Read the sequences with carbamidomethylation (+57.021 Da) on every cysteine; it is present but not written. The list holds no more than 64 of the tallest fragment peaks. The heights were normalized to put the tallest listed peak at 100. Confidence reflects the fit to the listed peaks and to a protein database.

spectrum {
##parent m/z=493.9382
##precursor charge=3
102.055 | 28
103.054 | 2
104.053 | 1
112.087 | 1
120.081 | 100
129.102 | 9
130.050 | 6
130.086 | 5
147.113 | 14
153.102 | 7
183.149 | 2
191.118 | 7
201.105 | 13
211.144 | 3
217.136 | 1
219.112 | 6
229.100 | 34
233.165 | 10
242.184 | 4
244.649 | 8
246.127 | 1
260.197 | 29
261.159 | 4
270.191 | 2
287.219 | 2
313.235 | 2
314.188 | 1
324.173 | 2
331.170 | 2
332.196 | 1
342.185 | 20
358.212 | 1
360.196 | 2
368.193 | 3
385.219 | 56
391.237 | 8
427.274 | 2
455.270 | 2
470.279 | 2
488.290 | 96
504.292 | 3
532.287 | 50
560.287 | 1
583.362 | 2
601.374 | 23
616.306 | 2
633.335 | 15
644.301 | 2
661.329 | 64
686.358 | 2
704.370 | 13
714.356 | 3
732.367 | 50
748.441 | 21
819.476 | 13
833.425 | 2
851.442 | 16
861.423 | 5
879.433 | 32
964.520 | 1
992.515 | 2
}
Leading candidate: RIDFEAFLPMLK (confidence 0.99)
Chemical formula: C70H110N16O17S
Monoisotopic mass: 1478.7956 Da
Cleavages seen: 10 of 11
Protein: Fast skeletal muscle myosin light polypeptide 3 (mylz3, Q9I8U7)
Location: 65-76
Residues whose order the peaks leave open: R1-I2
Marked peaks:
- y1, 147.113
- y2, 260.197
- y3, 391.237
- y4, 488.290
- y4++, 244.649
- y5, 601.374
- y6, 748.441
- y7, 819.476
- b2, 270.191
- b3, 385.219
- b4, 532.287
- b5, 661.329
- b5++, 331.170
- b6, 732.367
- b7, 879.433
- b8, 992.515
- y1-H2O, 129.102
- y1-NH3, 130.086
- y2-H2O, 242.184
- y4-H2O, 470.279
- b3-NH3, 368.193
- b5-NH3, 644.301
- b6-H2O, 714.356
- b7-H2O, 861.423
- a4, 504.292
- a5, 633.335
- a6, 704.370
- a7, 851.442
- a8, 964.520
- internal LP-CO, 183.149
- internal AF-CO, 191.118
- internal PM-CO, 201.105
- internal LP, 211.144
- internal AF, 219.112
- internal PM, 229.100
- internal FL-CO, 233.165
- internal FL, 261.159
- internal AFL, 332.196
- internal LPM, 342.185
- internal FLP, 358.212
- internal LPML, 455.270
- Imm-E, 102.055
- Imm-M, 104.053
- Imm-R-NH3, 112.087
- Imm-F, 120.081

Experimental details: The sample was taken from Danio rerio. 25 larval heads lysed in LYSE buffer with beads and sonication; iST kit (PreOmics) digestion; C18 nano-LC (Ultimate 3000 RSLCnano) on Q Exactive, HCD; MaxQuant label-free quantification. Conditions of this sample: material: larval heads. The digestion used trypsin. The mass spectrometer used for acquisition was Q Exactive. Note that fragments of known charge are reported as if singly charged.